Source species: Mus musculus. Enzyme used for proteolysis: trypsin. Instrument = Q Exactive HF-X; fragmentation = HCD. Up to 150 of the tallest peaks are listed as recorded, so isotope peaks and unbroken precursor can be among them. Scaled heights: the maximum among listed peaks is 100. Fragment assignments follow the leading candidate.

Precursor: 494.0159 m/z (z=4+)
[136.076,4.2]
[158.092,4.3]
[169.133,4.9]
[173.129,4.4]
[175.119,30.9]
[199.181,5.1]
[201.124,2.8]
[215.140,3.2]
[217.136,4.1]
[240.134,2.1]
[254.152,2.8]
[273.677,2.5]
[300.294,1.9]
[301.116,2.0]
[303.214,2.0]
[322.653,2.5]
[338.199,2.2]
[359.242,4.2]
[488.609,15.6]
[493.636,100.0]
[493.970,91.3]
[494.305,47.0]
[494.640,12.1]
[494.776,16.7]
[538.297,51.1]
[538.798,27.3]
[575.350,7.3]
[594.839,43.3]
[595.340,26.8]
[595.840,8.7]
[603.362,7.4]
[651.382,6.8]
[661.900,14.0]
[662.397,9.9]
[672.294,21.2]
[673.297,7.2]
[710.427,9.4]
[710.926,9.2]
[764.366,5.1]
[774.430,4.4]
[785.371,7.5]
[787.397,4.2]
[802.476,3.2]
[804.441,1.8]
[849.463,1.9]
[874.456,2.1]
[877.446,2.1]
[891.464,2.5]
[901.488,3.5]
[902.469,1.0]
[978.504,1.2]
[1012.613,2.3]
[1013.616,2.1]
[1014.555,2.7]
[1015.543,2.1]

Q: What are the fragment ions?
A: y1 175.119, y2 303.214, y4++ 273.677, y5++ 338.199, y9++ 538.297, y10++ 594.839, y11++ 651.382, b6 672.294, y1-NH3 158.092, b16-NH3++ 891.464, internal LS-CO 173.129, internal LS 201.124, internal DNA 301.116, y9++ iso1 538.798, y10++ iso1 595.340, y10++ iso2 595.840, b6 iso1 673.297

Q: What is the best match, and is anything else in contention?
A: NEKDNALLSAIEESRKR (confident)

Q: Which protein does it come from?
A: Nuclear pore complex protein Nup93 (Nup93, Q8BJ71), residues 104 to 120.

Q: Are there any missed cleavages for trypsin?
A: Cleavage was missed after K3, R15 and K16, for a total of 3.

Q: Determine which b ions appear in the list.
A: b6.